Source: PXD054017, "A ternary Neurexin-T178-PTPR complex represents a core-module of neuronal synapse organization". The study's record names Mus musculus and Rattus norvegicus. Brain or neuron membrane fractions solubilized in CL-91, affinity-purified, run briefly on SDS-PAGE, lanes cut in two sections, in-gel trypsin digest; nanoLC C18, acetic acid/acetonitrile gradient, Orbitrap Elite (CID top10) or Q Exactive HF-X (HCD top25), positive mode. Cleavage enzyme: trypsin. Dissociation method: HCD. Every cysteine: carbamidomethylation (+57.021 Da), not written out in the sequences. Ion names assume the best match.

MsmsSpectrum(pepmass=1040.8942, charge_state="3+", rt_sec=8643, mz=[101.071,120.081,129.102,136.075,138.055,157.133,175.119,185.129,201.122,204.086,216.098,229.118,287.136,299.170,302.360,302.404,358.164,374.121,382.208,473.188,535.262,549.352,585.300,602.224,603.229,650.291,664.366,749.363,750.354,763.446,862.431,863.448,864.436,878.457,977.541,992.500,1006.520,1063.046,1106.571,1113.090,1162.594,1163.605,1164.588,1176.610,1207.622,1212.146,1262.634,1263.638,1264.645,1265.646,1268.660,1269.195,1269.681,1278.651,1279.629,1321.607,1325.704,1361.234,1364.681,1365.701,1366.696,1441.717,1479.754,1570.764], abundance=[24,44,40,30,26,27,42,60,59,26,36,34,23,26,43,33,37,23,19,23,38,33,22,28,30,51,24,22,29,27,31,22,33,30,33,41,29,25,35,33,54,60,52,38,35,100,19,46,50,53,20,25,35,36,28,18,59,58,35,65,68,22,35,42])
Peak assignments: y4 549.352; y5 +D 664.366; y6 +V 763.446; y7 +D 878.457; y8 +V 977.541; y9 +E 1106.571; y10 +T 1207.622; y11 +A 1278.651; y12 +Y 1441.717; y13 +E 1570.764; y17++ 1006.520; y18++ +L 1063.046; y20++ +QV 1176.610; y21++ +A 1212.146; y22++ +I 1268.660; y23++ +N 1325.704; y24++ +A 1361.234; b2 +LA 185.129; b6 585.300; y1-H2O 129.102; b4-H2O 382.208; b12-NH3 1163.605; b21-H2O++ 1113.090; a2 157.133; int(SQ) 216.098; int(ASQ) 287.136; int(ANI) 299.170; immonium Q 101.071; immonium F 120.081; immonium Y 136.075
Ranking:
- LASQANIAQVLAELKEYATEVDVDFVRK: high
Chemical formula: C139H226N36O45
Calculated mass: 3119.6503 Da
Matched intensity: 46%
Backbone bonds with an ion: 18 of 27
Order taken from the database: L1-A2, S3-Q4, Q9-V10, A12-K15, F25-K28
Probable second peptide in the scan: DIEDELTTGLELVDSCIR, 2+, precursor 1039.51. Ions: y1 175.119; b2 229.118; b3 358.164; b4 473.188; y4 535.262; b5 602.224; y5 650.291; y6 749.363; y7 862.431; y11 1262.634